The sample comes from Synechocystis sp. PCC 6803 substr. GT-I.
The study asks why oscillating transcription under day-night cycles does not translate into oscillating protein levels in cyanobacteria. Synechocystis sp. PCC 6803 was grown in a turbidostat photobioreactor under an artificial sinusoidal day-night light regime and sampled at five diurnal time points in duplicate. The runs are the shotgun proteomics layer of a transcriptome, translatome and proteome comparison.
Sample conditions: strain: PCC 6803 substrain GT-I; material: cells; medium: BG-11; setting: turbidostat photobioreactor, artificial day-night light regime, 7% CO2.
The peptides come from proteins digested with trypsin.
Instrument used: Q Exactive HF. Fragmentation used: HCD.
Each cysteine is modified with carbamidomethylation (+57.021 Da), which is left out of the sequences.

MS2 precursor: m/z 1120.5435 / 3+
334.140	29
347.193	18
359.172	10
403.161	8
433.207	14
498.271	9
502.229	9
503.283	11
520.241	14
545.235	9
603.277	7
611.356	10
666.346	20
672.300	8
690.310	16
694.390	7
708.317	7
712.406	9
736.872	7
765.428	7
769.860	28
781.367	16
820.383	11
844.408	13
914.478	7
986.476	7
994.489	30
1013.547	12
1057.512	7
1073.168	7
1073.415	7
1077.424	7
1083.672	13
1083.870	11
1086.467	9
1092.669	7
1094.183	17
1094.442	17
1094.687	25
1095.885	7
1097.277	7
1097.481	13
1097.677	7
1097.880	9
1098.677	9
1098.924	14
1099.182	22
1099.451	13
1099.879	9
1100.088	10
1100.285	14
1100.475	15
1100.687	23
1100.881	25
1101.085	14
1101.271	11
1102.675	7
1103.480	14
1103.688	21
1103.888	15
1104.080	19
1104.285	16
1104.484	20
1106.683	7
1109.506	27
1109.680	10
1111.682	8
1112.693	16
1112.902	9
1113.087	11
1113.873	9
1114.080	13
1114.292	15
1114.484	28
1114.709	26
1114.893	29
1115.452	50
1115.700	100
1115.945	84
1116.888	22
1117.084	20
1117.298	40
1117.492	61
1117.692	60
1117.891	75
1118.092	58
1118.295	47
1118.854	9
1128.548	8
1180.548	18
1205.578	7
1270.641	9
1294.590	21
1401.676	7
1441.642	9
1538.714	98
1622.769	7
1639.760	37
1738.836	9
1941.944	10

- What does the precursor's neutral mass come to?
  First m/z − 1.00728, then × 3: 3358.609 Da.

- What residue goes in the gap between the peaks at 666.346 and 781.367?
  They sit 115.021 apart, and that matches aspartate (D) (residue mass 115.027).

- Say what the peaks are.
  347.19 (y3); 503.28 (y5); 666.35 (y6); 781.37 (y7); 994.49 (y10); 1109.51 (y11); 1180.55 (y12); 1294.59 (y13); 1538.71 (y15); 769.86 (y15²⁺); 1639.76 (y16); 820.38 (y16²⁺); 1738.84 (y17); 334.14 (b3); 433.21 (b4); 520.24 (b5); 708.32 (b7); 1205.58 (b12); 502.23 (b5-H2O); 603.28 (b6-H2O); 690.31 (b7-H2O); 359.17 (int. PFN); 498.27 (int. PFGPV); 545.24 (int. PFNAD); 611.36 (int. PFGPVL)

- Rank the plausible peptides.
  ADFVSTSPFGPVLTAMVTPFNADGGVDYGVAEK (confidence 99%)

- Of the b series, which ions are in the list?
  b3, b4, b5, b7 and b12.

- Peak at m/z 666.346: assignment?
  The annotation at m/z 666.346 is y6, which stands for the last 6 residues (YGVAEK), charge 1+.

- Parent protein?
  4-hydroxy-tetrahydrodipicolinate synthase (dapA, Q55513), residues 2 to 34.

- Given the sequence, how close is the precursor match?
  The expected m/z is 1120.5429, making the error +0.6 ppm.